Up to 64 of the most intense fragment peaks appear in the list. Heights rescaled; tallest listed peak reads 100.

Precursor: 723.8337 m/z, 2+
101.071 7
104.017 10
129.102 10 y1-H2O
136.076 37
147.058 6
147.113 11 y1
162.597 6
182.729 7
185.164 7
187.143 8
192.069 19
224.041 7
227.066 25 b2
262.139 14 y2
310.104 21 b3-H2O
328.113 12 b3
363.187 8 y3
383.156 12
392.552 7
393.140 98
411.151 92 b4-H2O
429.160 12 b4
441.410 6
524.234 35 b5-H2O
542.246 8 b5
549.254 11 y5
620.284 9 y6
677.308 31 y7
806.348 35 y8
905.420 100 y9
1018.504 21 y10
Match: EN[Ammonia-loss]TTIVEGAGETDK (0.75)
Observed mass: 1445.653 Da

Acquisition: Species sampled: Bacillus subtilis subsp. subtilis str. 168. The sample: strain: 168. Proteolysis was carried out with trypsin. The instrument used was Q Exactive.